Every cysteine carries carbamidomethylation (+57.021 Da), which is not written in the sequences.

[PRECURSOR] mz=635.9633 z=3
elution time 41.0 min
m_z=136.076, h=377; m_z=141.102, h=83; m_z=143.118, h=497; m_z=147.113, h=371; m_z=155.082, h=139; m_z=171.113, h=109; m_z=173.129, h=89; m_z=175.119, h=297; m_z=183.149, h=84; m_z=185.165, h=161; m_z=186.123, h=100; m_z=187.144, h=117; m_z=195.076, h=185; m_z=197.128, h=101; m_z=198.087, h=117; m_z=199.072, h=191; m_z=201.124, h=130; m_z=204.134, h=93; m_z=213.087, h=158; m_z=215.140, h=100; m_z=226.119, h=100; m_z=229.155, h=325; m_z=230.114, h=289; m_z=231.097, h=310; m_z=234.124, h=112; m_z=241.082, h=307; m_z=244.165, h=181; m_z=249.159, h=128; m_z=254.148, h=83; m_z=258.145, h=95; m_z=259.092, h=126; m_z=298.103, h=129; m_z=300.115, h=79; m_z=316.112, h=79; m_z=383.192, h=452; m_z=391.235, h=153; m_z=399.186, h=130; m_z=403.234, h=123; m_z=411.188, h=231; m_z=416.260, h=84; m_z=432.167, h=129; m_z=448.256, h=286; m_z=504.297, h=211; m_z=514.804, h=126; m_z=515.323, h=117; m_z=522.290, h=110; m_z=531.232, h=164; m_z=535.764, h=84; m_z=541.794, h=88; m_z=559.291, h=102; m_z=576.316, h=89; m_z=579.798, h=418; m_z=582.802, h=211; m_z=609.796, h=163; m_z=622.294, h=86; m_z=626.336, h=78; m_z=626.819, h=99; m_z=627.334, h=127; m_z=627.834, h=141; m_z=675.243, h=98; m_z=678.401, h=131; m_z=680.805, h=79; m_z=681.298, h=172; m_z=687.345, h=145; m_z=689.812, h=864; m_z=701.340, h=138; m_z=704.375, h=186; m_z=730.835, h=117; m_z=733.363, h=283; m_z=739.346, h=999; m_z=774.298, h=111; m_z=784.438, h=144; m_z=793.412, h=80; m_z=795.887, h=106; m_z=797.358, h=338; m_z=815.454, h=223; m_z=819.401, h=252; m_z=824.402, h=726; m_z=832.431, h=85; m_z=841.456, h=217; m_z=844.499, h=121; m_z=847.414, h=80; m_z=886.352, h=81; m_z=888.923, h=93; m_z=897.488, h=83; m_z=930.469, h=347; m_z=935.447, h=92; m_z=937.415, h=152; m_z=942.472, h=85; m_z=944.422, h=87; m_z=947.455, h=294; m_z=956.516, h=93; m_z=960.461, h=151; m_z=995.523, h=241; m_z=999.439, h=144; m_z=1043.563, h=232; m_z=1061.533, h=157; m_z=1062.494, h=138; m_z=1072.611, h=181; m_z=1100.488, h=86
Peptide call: EEGLVCRN[Deamidated]QDQQGPFK
Estimated probability: 65%
Other contenders: EEGLVCRNQ[Deamidated]DQQGPFK, probability 30%
Organism: Homo sapiens
Precursor neutral mass: 1904.868 Da
Assigned peaks for the first candidate: y1 = 147.113; a2 = 231.097; b2-H2O = 241.082; b2 = 259.092; b3-H2O = 298.103; b3 = 316.112; y3 = 391.235; b4-H2O = 411.188; CRN[Deamidated] internal = 432.167; y4 = 448.256; VCRN[Deamidated] internal = 531.232; y5-NH3 = 559.291; y5 = 576.316; y10^2 = 609.796; y11-H2O^2 = 680.805; y11-NH3^2 = 681.298; y6-NH3 = 687.345; y11^2 = 689.812; y6 = 704.375; y12-NH3^2 = 730.835; y12^2 = 739.346; y13^2 = 795.887; y7 = 819.401; y14^2 = 824.402; y15^2 = 888.923; y8 = 947.455; y9 = 1062.494

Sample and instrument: The analysed material came from Homo sapiens. The enzyme used for digestion was trypsin. Fragmentation was carried out by HCD.